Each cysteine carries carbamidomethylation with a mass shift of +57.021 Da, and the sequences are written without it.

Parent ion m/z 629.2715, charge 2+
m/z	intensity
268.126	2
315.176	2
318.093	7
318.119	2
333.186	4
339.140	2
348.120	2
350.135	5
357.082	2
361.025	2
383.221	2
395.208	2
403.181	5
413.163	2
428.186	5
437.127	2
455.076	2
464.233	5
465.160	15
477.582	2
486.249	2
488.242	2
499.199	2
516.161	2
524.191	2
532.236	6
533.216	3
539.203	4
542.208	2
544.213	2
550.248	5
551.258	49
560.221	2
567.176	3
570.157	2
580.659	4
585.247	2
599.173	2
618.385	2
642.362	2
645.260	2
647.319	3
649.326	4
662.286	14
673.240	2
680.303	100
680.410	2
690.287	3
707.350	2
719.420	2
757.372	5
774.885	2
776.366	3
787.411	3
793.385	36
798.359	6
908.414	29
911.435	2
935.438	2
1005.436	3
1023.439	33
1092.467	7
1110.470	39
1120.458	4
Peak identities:
333.186  y(3) +TGR
464.233  y(4) +M
551.258  y(5) +S
680.303  y(6) +E
793.385  y(7) +I
908.414  y(8) +D
1023.439  y(9) +D
1110.470  y(10) +S
350.135  b(3) +FSD
465.160  b(4) +D
315.176  y(3)-18
662.286  y(6)-18
776.366  y(7)-17
1005.436  y(9)-18
1092.467  y(10)-18
318.093  int SDD
348.120  int ESM
Proposed sequence: FSDDIESMTGR
Posterior probability: 0.99
PTMs: none
Chemical formula: C51H80N14O21S
Intensity explained: 73%
Bonds covered: 8 of 10
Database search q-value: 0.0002
Measured neutral mass: 1256.528 Da

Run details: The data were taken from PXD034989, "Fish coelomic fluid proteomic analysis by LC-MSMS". Whole fluids stacked on NuPAGE gel and in-gel trypsin digested; HPLC fractions digested in solution. nanoLC on Aurora C18 column with 120 min (fluids) or 40 min (fractions) gradient, timsTOF Pro PASEF DDA. The protease used was trypsin. Instrument used: timsTOF Pro.